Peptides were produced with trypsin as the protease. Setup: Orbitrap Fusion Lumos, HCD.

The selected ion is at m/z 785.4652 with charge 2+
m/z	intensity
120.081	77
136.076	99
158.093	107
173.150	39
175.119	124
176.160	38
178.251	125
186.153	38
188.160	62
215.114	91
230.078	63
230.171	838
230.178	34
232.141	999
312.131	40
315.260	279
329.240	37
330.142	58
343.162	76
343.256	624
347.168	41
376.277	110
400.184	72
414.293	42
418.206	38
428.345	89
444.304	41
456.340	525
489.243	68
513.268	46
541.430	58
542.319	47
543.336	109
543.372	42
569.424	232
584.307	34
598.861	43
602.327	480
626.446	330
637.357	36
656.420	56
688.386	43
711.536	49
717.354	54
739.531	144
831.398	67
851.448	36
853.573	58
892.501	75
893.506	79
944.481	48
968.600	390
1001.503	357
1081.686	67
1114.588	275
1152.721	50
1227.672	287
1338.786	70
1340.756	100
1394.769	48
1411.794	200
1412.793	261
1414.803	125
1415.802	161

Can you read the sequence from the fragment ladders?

The 2+ precursor ion, m/z 785.4652, has neutral mass 1568.916 Da.

In the y series, reading runs from the C-terminus and begins at water plus a proton (19.018):
y1 175.119: +156.101 = R
y2 232.141: +57.022 = G
y3 347.168: +115.027 = D
y4 418.206: +71.038 = A
y5 489.243: +71.037 = A
y6 602.327: +113.084 = L/I
y7 717.354: +115.027 = D
y8 831.398: +114.044 = N
y9 944.481: +113.083 = L/I
y10 1001.503: +57.022 = G
y11 1114.588: +113.085 = L/I
y12 1227.672: +113.084 = L/I
Remainder from the last y ion to MH+: 342.25 = L/I with the terminal +229.16

Reading from the N-terminal end, the b series starts at a proton (1.007):
b1 343.256: +342.249 = L/I with the terminal +229.16
b2 456.340: +113.084 = L/I
b3 569.424: +113.084 = L/I
b4 626.446: +57.022 = G
b5 739.531: +113.085 = L/I
b6 853.573: +114.042 = N
b7 968.600: +115.027 = D
b8 1081.686: +113.086 = L/I
b9 1152.721: +71.035 = A
b(n) 1338.786: +186.065 = possibly W, or A + D, or E + G (order not shown)
What remains between the final b ion and the whole peptide (MH+, less water)? 213.13 = possibly G + R, or N + V (order not shown)

Answer: the peptide is [TMT6plex]-LLIGINDLAADGR, with calculated mass 1568.909 Da. The ladders do not distinguish L from I.

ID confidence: very strong, 99%
Fragment matches:
* 175.119 = y(1)
* 232.141 = y(2)
* 347.168 = y(3)
* 418.206 = y(4)
* 489.243 = y(5)
* 602.327 = y(6)
* 717.354 = y(7)
* 831.398 = y(8)
* 944.481 = y(9)
* 1001.503 = y(10)
* 1114.588 = y(11)
* 1227.672 = y(12)
* 343.256 = b(1)
* 456.340 = b(2)
* 569.424 = b(3)
* 626.446 = b(4)
* 739.531 = b(5)
* 853.573 = b(6)
* 968.600 = b(7)
* 1081.686 = b(8)
* 1152.721 = b(9)
* 1338.786 = b(11)
* 158.093 = y(1)-NH3
* 215.114 = y(2)-NH3
* 330.142 = y(3)-NH3
* 315.260 = a(1)
* 428.345 = a(2)
* 541.430 = a(3)
* 711.536 = a(5)
* 230.078 = ND internal
* 343.162 = IND internal
* 400.184 = GIND internal
* 230.171 = tag ion